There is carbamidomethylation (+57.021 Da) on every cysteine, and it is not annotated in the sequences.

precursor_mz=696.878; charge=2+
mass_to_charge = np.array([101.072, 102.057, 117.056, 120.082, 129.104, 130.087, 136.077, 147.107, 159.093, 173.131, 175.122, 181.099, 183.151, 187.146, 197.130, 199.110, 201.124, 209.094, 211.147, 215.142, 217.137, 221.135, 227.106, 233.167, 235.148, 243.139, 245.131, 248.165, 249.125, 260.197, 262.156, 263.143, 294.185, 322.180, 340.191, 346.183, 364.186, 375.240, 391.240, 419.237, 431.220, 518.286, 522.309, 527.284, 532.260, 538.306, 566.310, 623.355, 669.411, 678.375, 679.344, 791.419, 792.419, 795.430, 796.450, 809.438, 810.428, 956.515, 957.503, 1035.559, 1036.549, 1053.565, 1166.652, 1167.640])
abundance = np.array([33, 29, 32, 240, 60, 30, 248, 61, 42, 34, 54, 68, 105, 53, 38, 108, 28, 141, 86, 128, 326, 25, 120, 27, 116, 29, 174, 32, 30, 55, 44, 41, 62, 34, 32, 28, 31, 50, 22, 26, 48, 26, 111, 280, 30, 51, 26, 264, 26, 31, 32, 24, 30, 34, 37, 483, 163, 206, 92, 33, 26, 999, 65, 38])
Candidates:
  EPIPFWTFLSR [99%]
Chemical formula: C69H97N15O16
Intensity explained: 64%
Source protein: Sterol-4-alpha-carboxylate 3-dehydrogenase, decarboxylating (NSDHL, Q15738)
Precursor neutral mass: 1391.741 Da
Cleavage: one end was not made by the enzyme
Ion assignments: 102.06 = a1 | 120.08 = imm F | 159.09 = imm W | 175.12 = y1 | 183.15 = internal-PI-CO | 199.11 = a2 | 209.09 = b2-H2O | 211.15 = internal-PI | 227.11 = b2 | 245.13 = y2-NH3 | 249.13 = internal-TF | 262.16 = y2 | 322.18 = b3-H2O | 340.19 = b3 | 375.24 = y3 | 419.24 = b4-H2O | 518.29 = y8-H2O²⁺ | 522.31 = y4 | 527.28 = y8²⁺ | 532.26 = internal-PFWT | 566.31 = b5-H2O | 623.36 = y5 | 791.42 = y6-H2O | 792.42 = y6-NH3 | 809.44 = y6 | 956.52 = y7 | 1035.56 = y8-H2O | 1036.55 = y8-NH3 | 1053.57 = y8 | 1166.65 = y9

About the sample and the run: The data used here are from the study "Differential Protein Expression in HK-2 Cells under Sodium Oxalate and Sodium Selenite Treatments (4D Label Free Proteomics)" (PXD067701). The sample comes from Homo sapiens. The sample: strain: HK-2; material: cells. Enzyme: trypsin. The measurements used Q Exactive as the mass spectrometer and HCD for fragmentation.